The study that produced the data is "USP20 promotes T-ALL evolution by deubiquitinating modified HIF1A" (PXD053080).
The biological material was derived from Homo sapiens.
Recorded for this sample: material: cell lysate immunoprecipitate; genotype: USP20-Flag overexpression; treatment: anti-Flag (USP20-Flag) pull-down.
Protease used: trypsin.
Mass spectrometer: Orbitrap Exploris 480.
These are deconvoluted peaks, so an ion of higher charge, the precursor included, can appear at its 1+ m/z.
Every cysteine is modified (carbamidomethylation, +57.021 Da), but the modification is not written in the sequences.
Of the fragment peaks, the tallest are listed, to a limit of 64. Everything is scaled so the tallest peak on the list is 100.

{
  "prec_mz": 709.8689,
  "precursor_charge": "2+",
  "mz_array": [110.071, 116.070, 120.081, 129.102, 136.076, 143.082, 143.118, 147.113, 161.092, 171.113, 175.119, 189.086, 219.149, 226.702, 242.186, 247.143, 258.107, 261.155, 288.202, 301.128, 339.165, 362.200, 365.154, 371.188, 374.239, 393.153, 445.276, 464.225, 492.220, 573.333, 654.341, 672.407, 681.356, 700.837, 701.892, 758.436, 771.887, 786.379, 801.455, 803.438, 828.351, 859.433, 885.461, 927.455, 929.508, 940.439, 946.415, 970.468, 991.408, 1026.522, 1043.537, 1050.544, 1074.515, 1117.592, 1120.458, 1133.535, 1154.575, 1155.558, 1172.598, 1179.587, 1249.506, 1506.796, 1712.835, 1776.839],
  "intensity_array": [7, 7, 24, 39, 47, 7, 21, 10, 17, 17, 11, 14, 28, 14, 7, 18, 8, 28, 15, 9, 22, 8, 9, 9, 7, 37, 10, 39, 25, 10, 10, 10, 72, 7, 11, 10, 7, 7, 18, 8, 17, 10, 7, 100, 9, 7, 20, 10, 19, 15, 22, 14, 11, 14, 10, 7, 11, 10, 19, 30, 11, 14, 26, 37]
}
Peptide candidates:
  VFENQEVQAIGGK	99%
Molecular formula: C62H99N17O21
Monoisotopic mass: 1417.7201 Da
Precursor mass error: +2.2 ppm
Matched intensity: 25%
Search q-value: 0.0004
Protein match: Cell cycle checkpoint protein RAD17 (RAD17, O75943)
Location: 378-390
Order taken from the database: V1-F2
Fragment matches: 120.081 is Imm-F | 129.102 is y1-H2O | 147.113 is y1 | 219.149 is a2 | 247.143 is b2 | 261.155 is y3 | 374.239 is y4 | 445.276 is y5 | 573.333 is y6 | 672.407 is y7 | 801.455 is y8 | 929.508 is y9 | 1026.522 is y10-NH3 | 1043.537 is y10 | 1154.575 is y11-H2O | 1155.558 is y11-NH3 | 1172.598 is y11